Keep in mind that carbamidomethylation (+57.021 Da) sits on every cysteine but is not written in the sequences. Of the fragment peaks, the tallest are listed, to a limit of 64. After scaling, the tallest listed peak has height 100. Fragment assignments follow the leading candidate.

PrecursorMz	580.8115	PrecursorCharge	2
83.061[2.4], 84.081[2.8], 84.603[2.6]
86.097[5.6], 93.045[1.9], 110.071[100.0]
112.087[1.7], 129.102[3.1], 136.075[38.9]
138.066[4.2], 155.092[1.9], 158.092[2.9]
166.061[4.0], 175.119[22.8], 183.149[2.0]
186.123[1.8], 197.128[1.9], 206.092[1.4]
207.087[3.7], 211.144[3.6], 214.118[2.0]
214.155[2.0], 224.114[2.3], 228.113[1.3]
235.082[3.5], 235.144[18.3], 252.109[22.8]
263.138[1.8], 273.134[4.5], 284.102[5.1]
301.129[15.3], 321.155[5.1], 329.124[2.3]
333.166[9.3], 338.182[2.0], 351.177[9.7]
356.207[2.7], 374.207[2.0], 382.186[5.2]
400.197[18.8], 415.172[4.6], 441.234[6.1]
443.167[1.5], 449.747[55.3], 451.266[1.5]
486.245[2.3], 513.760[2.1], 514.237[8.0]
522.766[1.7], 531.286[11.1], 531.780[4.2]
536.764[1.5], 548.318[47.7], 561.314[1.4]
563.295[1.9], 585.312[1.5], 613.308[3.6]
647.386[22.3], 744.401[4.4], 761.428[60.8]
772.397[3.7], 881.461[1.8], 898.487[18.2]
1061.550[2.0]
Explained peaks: 175.119 [y1 +R]; 338.182 [y2 +Y]; 451.266 [y3 +L]; 548.318 [y4 +P]; 647.386 [y5 +V]; 761.428 [y6 +N]; 898.487 [y7 +H]; 449.747 [y7++]; 1061.550 [y8 +Y]; 263.138 [b2 +VY]; 400.197 [b3 +H]; 514.237 [b4 +N]; 613.308 [b5 +V]; 158.092 [y1-NH3]; 321.155 [y2-NH3]; 744.401 [y6-NH3]; 881.461 [y7-NH3]; 441.234 [y7-NH3++]; 522.766 [y8-NH3++]; 382.186 [b3-H2O]; 235.144 [a2]; 486.245 [a4]; 585.312 [a5]; 183.149 [PL-CO internal]; 186.123 [NV-CO internal]; 197.128 [VP internal]; 211.144 [PL internal]; 214.118 [NV internal]; 224.114 [HN-CO internal]; 252.109 [HN internal]; 273.134 [YH-CO internal]; 301.129 [YH internal]; 351.177 [HNV internal]; 374.207 [PLY internal]; 415.172 [YHN internal]; 86.097 [immonium L/I]; 110.071 [immonium H]; 112.087 [immonium R-NH3]; 136.075 [immonium Y]
Candidates, best first:
#1 VYHNVPLYR (prob. 99%)
Share of listed intensity explained: 87%
Cleavages seen: 8 of 8
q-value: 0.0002
Species: Acetivibrio thermocellus
Order taken from the database: none

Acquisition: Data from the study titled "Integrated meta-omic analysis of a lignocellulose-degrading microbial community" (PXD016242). Sample details: organism: SEM1b microbial consortium (Ruminiclostridium thermocellum, Coprothermobacter proteolyticus, Methanothermobacter thermautotrophicus and others); material: cells from culture; medium: spruce cellulose medium; time: 18 h. Protein cleavage by trypsin. MS instrument: Q Exactive | fragmentation: HCD.